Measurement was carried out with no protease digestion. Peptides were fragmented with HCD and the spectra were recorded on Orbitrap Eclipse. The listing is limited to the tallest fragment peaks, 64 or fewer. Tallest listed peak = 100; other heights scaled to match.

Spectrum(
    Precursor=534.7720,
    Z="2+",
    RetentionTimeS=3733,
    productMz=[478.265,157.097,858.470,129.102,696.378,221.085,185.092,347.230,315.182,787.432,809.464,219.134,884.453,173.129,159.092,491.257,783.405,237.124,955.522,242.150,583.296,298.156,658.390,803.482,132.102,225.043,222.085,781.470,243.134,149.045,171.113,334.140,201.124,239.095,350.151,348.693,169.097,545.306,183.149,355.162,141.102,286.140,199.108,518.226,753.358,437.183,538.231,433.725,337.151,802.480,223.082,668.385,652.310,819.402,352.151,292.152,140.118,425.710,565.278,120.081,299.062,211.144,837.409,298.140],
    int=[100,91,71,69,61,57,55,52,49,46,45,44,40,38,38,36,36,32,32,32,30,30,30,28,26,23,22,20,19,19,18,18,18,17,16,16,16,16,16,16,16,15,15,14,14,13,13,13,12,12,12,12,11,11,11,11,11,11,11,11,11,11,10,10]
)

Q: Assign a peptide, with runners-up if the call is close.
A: SPTSYWKSL
Match confidence: confident

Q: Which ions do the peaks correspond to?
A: y1 at 132.102, y2 at 219.134, y3 at 347.230, y5 at 696.378, y5++ at 348.693, y6 at 783.405, y7 at 884.453, y8++ at 491.257, b2 at 185.092, b3 at 286.140, b7++ at 425.710, y2-H2O at 201.124, y7-H2O++ at 433.725, b4-H2O at 355.162, b5-H2O at 518.226, a2 at 157.097, int. TSY-H2O at 334.140, int. TSY at 352.151, int. SYW at 437.183, int. TSYW at 538.231, int. SYWK at 565.278, immonium W at 159.092

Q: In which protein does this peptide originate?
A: Unconventional myosin-XVIIIa (MYO18A, Q92614), residues 2007 to 2015.

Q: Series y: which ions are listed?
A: y1, y2, y3, y5, y6, y7 and y8.

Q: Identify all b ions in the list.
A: b2, b3 and b7.